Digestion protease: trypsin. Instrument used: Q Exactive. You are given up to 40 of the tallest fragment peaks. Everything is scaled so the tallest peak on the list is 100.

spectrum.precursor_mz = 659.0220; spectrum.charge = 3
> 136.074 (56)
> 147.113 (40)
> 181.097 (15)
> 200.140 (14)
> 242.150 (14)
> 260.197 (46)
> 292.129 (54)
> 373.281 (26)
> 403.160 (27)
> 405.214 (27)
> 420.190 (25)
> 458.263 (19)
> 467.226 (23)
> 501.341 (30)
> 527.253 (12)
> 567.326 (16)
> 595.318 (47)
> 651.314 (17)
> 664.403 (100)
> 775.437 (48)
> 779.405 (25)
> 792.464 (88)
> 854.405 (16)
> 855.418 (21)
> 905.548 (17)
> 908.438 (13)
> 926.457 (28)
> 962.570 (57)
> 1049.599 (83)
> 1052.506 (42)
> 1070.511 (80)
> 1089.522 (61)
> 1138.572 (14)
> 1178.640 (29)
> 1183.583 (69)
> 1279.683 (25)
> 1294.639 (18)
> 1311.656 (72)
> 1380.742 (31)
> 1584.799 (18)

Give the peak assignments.
664.403 (y5) | 792.464 (y6) | 1049.599 (y9) | 1070.511 (b10) | 1311.656 (b12) | 1183.583 (b11) | 962.570 (y8) | 136.074 (Y immonium) | 292.129 (internal QY) | 775.437 (y6-17) | 595.318 (b5) | 260.197 (y2) | 1052.506 (b10-18) | 147.113 (y1) | 1380.742 (y12) | 501.341 (y4) | 1178.640 (y10) | 926.457 (b8) | 405.214 (internal LQY) | 373.281 (y3) | 779.405 (b7-18) | 420.190 (internal QYQ) | 1279.683 (y11) | 467.226 (internal TDIH) | 458.263 (b4) | 1294.639 (b12-17) | 905.548 (y7) | 567.326 (a5) | 242.150 (internal LQ) | 908.438 (b8-18) | 527.253 (b10-17^2+)

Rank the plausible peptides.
{"KTDIHTTESGLQYQIIK": "firm, 99%"}

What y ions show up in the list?
y1, y2, y3, y4, y5, y6, y7, y8, y9, y10, y11 and y12.

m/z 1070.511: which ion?
The ion observed at m/z 1070.511 is b10. It represents the first 10 residues (KTDIHTTESG), charge 1+.

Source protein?
Peptidyl-prolyl cis-trans isomerase (fkpA, A0A0B7GQY3, Treponema phagedenis), residues 136 to 152; the same sequence is also encoded elsewhere (other genes: 1).